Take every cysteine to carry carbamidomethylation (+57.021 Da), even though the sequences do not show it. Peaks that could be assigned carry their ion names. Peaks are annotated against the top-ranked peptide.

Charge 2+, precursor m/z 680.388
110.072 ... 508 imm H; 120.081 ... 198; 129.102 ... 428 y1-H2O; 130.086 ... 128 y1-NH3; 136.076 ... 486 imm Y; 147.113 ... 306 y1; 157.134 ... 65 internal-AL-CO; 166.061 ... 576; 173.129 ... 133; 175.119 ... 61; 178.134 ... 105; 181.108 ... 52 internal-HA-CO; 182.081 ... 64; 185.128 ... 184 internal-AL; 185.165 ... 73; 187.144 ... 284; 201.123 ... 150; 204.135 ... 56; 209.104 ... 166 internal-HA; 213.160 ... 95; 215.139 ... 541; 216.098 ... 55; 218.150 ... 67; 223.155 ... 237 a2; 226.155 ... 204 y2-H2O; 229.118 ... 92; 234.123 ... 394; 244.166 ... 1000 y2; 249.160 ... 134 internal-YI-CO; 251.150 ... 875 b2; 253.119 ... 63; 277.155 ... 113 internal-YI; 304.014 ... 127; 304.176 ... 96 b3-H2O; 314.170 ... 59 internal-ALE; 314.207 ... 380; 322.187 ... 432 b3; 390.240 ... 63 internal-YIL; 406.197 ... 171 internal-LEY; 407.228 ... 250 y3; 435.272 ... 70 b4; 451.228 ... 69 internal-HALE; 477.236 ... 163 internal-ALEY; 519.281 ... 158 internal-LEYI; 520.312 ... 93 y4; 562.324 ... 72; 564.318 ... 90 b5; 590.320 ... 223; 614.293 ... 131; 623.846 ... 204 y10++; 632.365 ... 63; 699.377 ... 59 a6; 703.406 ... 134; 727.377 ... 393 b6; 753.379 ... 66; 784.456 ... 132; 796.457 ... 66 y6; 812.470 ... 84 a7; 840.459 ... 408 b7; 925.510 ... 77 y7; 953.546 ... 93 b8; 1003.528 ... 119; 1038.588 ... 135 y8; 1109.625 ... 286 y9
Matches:
1) IHALEYILYPK (99%)
Modifications: none
Share of listed intensity explained: 65%
Bond coverage: 10 of 10
Precursor neutral mass: 1358.761 Da

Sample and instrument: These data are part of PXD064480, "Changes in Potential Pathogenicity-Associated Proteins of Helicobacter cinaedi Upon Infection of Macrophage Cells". Sampled organism(s): Helicobacter cinaedi CCUG 18818 = ATCC BAA-847. Experimental condition: strain: ATCC BAA-847. Protease for the digest: trypsin. The measurements were made on Q Exactive HF.